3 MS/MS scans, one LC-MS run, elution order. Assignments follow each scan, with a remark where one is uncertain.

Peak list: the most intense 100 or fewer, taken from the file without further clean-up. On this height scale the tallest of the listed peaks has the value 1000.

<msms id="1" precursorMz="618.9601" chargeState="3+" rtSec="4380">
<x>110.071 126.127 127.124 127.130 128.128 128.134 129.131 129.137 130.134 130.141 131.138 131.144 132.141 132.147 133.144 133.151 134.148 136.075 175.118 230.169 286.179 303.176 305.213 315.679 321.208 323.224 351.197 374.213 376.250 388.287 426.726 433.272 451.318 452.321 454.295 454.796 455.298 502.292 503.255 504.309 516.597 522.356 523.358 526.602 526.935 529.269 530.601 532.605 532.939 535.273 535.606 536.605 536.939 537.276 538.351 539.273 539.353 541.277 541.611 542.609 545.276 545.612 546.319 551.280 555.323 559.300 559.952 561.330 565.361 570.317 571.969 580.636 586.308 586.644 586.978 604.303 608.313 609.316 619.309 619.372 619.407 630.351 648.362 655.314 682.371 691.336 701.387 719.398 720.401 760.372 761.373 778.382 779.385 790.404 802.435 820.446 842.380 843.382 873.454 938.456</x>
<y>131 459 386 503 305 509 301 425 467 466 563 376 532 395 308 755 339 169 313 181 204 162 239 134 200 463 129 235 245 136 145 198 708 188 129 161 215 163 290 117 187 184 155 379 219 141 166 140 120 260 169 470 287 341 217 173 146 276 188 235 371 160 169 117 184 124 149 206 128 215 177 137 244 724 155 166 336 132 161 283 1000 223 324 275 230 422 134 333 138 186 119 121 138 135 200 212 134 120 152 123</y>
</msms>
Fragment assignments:
175.12,y1 +R
303.18,y3 +GA
374.21,y4 +A
537.28,y5 +Y
608.31,y6 +A
376.25,b1 +[+304.2071]-A
433.27,b2 +G
504.31,b3 +A
561.33,b4 +G
648.36,b5 +S
719.40,b6 +A
820.45,b7 +T
630.35,b5-H2O
701.39,b6-H2O
802.44,b7-H2O
586.31,prec-H3PO4+++
136.08,Imm-Y
305.21,whole tag
126.13,reporter ion
127.12,reporter ion
127.13,reporter ion
128.13,reporter ion
128.13,reporter ion
129.13,reporter ion
129.14,reporter ion
130.13,reporter ion
130.14,reporter ion
131.14,reporter ion
131.14,reporter ion
132.14,reporter ion
132.15,reporter ion
133.14,reporter ion
133.15,reporter ion
134.15,reporter ion
609.32,y6 iso1
720.40,b6 iso1
Rank 1: [+304.2071]-AGAGSATLS[+79.9663]M[+15.9949]AYAGAR (0.90); else [+304.2071]-AGAGSAT[+79.9663]LSM[+15.9949]AYAGAR (0.10)
Mass error: -4.5 ppm
Cleavages seen: 12 of 15

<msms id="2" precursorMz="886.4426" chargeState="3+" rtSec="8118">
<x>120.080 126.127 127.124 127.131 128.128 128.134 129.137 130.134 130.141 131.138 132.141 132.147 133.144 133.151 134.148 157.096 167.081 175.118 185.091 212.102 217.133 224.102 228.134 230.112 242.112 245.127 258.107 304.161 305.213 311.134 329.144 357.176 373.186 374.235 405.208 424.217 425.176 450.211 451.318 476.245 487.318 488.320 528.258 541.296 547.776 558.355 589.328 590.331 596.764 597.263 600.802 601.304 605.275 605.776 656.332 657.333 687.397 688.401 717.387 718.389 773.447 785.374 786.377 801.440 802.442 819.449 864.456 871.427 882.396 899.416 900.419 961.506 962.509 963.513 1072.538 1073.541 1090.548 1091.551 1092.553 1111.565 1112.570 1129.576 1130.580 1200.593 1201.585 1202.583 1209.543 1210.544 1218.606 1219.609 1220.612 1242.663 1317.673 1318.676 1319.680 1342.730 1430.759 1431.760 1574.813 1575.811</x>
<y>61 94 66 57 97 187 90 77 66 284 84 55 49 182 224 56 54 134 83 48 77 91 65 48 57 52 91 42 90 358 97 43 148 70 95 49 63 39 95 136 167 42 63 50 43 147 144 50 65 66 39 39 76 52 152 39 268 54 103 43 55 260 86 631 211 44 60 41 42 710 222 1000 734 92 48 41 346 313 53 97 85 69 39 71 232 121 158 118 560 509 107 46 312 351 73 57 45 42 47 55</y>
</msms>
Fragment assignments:
175.12,y1 +R
304.16,y2 +E
405.21,y3 +T
476.25,y4 +A
589.33,y5 +L
717.39,y6 +Q
864.46,y7 +F
961.51,y8 +P
1090.55,y9 +E
1218.61,y10 +Q
1317.67,y11 +V
1430.76,y12 +L
1574.81,y14 +GS
656.33,b3 +[+304.2071]-S[+79.9663]LA
785.37,b4 +E
899.42,b5 +N
230.11,y4-NH3++
424.22,y7-NH3++
1072.54,y9-H2O
1200.59,y10-H2O
1201.59,y10-NH3
600.80,y10-H2O++
487.32,b2-H3PO4
558.36,b3-H3PO4
687.40,b4-H3PO4
801.44,b5-H3PO4
882.40,b5-NH3
1129.58,b9-H3PO4
1209.54,b9-H2O
1242.66,b10-H3PO4
871.43,a5
157.10,int. PS-CO
167.08,int. PS-H2O
185.09,int. PS
212.10,int. NP
217.13,int. PF-CO
224.10,int. PSG-H2O
228.13,int. VQ
242.11,int. PSG
245.13,int. PF
258.11,int. QE
329.14,int. PSGS
357.18,int. VQE
373.19,int. PFQ
541.30,int. PSGSLV
120.08,Imm-F
305.21,whole tag
126.13,reporter ion
127.12,reporter ion
127.13,reporter ion
128.13,reporter ion
128.13,reporter ion
129.14,reporter ion
130.13,reporter ion
130.14,reporter ion
131.14,reporter ion
132.14,reporter ion
132.15,reporter ion
133.14,reporter ion
133.15,reporter ion
134.15,reporter ion
488.32,b2-H3PO4 iso1
590.33,y5 iso1
601.30,y10-H2O++ iso1
657.33,b3 iso1
688.40,b4-H3PO4 iso1
718.39,y6 iso1
786.38,b4 iso1
802.44,b5-H3PO4 iso1
900.42,b5 iso1
962.51,y8 iso1
963.51,y8 iso2
1073.54,y9-H2O iso1
1091.55,y9 iso1
1092.55,y9 iso2
1130.58,b9-H3PO4 iso1
1202.58,y10-NH3 iso1
1210.54,b9-H2O iso1
1219.61,y10 iso1
1220.61,y10 iso2
1318.68,y11 iso1
1319.68,y11 iso2
1431.76,y12 iso1
1575.81,y14 iso1
Rank 1: [+304.2071]-S[+79.9663]LAENPSGSLVQEPFQLATER (0.98)
Mass error: -0.4 ppm
Cleavages seen: 16 of 20

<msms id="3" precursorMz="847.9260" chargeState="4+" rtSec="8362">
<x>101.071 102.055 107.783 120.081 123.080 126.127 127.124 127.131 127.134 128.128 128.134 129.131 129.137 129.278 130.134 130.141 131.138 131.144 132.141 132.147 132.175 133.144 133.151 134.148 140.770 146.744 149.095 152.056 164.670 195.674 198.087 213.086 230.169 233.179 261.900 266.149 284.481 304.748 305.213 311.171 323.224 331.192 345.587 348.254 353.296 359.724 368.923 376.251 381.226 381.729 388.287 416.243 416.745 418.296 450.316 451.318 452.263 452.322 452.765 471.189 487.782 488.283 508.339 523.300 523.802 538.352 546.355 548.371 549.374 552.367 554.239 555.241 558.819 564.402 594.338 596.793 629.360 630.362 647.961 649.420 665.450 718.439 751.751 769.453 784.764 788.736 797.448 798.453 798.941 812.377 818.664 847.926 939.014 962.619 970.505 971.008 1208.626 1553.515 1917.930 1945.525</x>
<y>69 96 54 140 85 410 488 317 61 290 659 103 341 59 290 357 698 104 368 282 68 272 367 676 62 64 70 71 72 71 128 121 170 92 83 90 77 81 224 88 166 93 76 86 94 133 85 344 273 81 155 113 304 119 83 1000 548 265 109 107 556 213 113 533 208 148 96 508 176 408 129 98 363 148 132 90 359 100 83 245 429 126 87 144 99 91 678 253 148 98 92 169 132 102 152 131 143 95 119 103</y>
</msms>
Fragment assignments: nothing assigned
Rank 1: none found

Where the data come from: Phosphoproteomics runs (pSer/pThr/pTyr) of TMT-labelled multiplexed samples, acquired in several TMT batches, each fractionated before LC-MS. The sample: fraction: 1. Proteolysis was carried out with trypsin. Spectra were acquired by HCD fragmentation.